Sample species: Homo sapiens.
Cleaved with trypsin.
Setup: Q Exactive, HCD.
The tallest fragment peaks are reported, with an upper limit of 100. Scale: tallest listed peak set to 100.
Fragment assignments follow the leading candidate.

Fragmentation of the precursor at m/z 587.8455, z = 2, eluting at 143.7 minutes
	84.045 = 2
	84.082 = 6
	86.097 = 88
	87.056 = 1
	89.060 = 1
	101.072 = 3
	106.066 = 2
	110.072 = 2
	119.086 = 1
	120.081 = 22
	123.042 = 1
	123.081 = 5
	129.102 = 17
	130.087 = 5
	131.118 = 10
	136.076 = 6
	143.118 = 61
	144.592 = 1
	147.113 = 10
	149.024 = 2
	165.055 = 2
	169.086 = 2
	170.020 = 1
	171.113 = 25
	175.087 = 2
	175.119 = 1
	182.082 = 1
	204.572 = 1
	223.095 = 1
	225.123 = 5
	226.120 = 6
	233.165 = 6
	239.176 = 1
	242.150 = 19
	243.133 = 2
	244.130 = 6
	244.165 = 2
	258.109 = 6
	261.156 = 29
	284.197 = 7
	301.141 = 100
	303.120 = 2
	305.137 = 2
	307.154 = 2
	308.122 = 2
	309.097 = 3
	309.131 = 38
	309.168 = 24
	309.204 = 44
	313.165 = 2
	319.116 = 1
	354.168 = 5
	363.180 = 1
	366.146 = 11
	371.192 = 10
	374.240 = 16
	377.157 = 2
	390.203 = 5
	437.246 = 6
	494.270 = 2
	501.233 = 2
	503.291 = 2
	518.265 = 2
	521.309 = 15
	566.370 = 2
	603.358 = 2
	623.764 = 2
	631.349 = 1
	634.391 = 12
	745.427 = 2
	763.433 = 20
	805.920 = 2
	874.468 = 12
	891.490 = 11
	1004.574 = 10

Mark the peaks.
147.113 y1, 261.156 y2, 374.240 y3, 521.309 y4, 634.391 y5, 763.433 y6, 891.490 y7, 1004.574 y8, 171.113 b2, 284.197 b3, 129.102 y1-H2O, 130.087 y1-NH3, 244.130 y2-NH3, 745.427 y6-H2O, 874.468 y7-NH3, 437.246 y7-H2O++, 143.118 a2, 225.123 internal EL-H2O, 242.150 internal LQ, 243.133 internal EL, 258.109 internal QE, 371.192 internal LQE, 390.203 internal ELF, 84.045 imm. E-H2O, 84.082 imm. K-NH3, 86.097 imm. L/I, 87.056 imm. N, 101.072 imm. Q, 120.081 imm. F

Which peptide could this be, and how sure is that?
GILQELFLNK, 99%

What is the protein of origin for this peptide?
Serine/threonine-protein phosphatase 1 regulatory subunit 10 (PPP1R10, Q96QC0), residues 492 to 501.

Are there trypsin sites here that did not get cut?
Missed sites: 0.

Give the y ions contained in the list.
y1, y2, y3, y4, y5, y6, y7 and y8.